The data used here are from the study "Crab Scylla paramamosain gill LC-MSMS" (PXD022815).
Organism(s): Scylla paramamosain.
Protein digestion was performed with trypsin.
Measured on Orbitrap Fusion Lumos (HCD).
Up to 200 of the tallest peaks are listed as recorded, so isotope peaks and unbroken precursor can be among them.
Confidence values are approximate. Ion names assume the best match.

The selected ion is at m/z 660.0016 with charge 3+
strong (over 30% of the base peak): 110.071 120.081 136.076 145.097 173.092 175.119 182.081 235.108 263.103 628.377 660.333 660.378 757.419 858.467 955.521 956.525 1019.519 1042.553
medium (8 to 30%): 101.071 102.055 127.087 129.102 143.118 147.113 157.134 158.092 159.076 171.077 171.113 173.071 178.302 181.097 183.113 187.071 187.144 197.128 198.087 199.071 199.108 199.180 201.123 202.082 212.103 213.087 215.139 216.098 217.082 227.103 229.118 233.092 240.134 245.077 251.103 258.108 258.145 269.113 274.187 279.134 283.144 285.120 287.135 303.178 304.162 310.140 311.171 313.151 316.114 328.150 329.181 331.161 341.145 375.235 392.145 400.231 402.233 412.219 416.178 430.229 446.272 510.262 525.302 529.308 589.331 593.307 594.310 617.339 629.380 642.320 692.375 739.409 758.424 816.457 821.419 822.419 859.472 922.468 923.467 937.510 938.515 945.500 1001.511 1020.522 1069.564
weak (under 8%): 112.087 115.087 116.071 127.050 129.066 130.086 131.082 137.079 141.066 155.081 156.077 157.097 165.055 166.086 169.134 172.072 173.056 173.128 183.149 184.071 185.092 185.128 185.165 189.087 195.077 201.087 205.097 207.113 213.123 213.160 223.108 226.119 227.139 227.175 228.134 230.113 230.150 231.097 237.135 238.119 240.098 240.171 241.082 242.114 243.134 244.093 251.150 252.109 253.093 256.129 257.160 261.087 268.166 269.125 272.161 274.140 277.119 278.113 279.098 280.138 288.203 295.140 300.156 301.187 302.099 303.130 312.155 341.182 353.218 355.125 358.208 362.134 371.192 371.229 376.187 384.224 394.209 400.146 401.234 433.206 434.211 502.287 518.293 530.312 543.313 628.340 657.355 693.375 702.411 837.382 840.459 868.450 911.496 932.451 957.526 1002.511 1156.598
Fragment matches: y1 +R 175.12; y2 +V 274.19; y3 +T 375.24; y4 +A 446.27; y5 +M[+15.9949] 593.31; y6 +V 692.38; y7 +E 821.42; y8 +T 922.47; y9 +P 1019.52; y9^2 510.26; b2 +TA 173.09; b3 +T 274.14; b4 +G 331.16; b5 +V 430.23; b6 +I 543.31; y1-17 158.09; y2-17 257.16; y3-17 358.21; y5-64 529.31; y6-64 628.38; y7-64 757.42; y8-64 858.47; y9-64 955.52; y9-18 1001.51; y10-64 1069.56; y11-64 1156.60; b2-18 155.08; b3-18 256.13; b4-18 313.15; b5-18 412.22; b6-18 525.30; a2 145.10; a5 402.23; internal-ATG-18 212.10; internal-ATG 230.11; internal-TGV-18 240.13; internal-TGV 258.15; internal-ATV 272.16; internal-TNS-18 285.12; internal-TNS 303.13; internal-PTE-18 310.14; internal-ITN-18 311.17; internal-PTE 328.15; internal-ITN 329.18; internal-TGVI 371.23; E immonium 102.06; R-17 immonium 112.09; y5-64 13C 530.31; y5 13C 594.31; y6-64 13C 629.38; y6 13C 693.38; y7-64 13C 758.42; y7 13C 822.42; y8-64 13C 859.47; y8 13C 923.47; y9-64 13C 956.53; y9-64 13C2 957.53; y9-18 13C 1002.51; y9 13C 1020.52
Likeliest peptide: TATGVITNSNPTEVM[+15.9949]ATVR (0.98)
Chemical formula: C81H140N24O31S
Calculated monoisotopic mass: 1976.9837 Da
Error: -0.4 ppm
Backbone bonds with an ion: 14 of 18
From protein: Tyrosinase copper-binding domain-containing protein (O3P69_015327, A0AAW0T3R8)
Location: 484-502